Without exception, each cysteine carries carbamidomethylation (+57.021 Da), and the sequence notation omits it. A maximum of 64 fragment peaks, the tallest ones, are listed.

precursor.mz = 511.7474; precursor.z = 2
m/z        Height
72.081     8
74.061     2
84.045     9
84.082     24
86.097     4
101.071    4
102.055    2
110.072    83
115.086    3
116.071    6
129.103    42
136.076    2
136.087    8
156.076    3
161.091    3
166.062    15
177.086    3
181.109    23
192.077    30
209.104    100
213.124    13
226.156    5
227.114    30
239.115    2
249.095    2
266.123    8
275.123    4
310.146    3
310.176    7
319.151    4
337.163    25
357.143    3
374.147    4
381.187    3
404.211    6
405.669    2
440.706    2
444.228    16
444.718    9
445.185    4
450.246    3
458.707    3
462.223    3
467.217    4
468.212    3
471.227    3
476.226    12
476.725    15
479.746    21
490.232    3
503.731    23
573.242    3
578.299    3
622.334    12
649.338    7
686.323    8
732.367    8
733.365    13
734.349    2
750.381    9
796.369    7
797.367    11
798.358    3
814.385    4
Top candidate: AHQLQAM(+15.99)HA
ID confidence: high
Modifications: oxidation on M7; Calculated monoisotopic mass: 1021.4763 Da; Bonds covered: 8 of 8
Fragment assignments: y2 227.11; y3 374.15; y4 445.19; y5 573.24; y6 686.32; y7 814.39; y8(2+) 476.23; b2 209.10; b3 337.16; b4 450.25; b5 578.30; b6 649.34; b7 796.37; b8(2+) 467.22; y4-CH4SO 381.19; y7-CH4SO 750.38; y7-NH3 797.37; y8-CH4SO(2+) 444.23; b3-H2O 319.15; b8-NH3(2+) 458.71; a2 181.11; precursor-CH4SO(2+) 479.75; int HQ 266.12; Imm-Q-NH3 84.05; Imm-L/I 86.10; Imm-Q 101.07; Imm-H 110.07

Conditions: The sample was sourced from Homo sapiens. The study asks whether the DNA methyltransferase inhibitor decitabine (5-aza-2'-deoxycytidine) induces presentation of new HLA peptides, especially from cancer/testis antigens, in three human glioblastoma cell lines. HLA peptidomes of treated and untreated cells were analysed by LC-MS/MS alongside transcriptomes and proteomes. Experimental condition: material: glioblastoma cell line cells. Fragmented using HCD.